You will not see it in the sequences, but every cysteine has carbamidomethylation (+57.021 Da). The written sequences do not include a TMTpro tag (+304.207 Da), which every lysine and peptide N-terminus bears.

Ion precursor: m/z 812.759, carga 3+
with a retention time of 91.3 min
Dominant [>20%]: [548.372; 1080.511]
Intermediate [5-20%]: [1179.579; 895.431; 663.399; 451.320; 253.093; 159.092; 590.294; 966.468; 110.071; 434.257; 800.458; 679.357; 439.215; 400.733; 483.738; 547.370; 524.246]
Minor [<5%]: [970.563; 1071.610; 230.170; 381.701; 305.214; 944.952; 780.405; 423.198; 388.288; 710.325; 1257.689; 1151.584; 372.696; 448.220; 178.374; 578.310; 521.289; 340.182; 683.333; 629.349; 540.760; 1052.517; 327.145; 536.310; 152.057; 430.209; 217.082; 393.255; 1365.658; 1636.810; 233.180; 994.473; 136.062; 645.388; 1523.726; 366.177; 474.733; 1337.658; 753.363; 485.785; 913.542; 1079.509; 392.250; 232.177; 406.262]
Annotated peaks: 451.320 [y1 +K] | 548.372 [y2 +P] | 663.399 [y3 +D] | 800.458 [y4 +H] | 400.733 [y4 2+] | 913.542 [y5 +L] | 970.563 [y6 +G] | 485.785 [y6 2+] | 1071.610 [y7 +T] | 536.310 [y7 2+] | 1257.689 [y8 +W] | 629.349 [y8 2+] | 434.257 [b1 +E] | 521.289 [b2 +S] | 578.310 [b3 +G] | 679.357 [b4 +T] | 780.405 [b5 +T] | 895.431 [b6 +D] | 966.468 [b7 +A] | 1080.511 [b8 +N] | 1179.579 [b9 +V] | 1365.658 [b10 +W] | 1523.726 [b12 +TG] | 1636.810 [b13 +L] | 944.952 [b15 2+ +HD] | 645.388 [y3-H2O] | 406.262 [a1] | 1052.517 [a8] | 1151.584 [a9] | 1337.658 [a10] | 217.082 [internal TD] | 253.093 [internal HD] | 366.177 [internal LHD] | 423.198 [internal GLHD] | 110.071 [imm. H] | 159.092 [imm. W] | 305.214 [tag ion]
Proposed peptide: ESGTTDANVWTGLHDPK
Confidence in the match: very strong, 99%
Runners-up: nothing close
Modified residues: only the fixed ones | Explained intensity: 78% | Cleavages seen: 16 of 16 | Protein's organism: Mus musculus | Measured neutral mass: 2435.255 Da | Order not fixed by the main ion series: none

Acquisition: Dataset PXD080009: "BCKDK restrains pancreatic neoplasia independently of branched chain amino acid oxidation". The specimen is from Mus musculus. The sample: material: pancreas tissue; extract: phosphopeptide enrichment (Fe-NTA). The protease here was trypsin. Fragmentation: HCD; instrument: Orbitrap Fusion Lumos.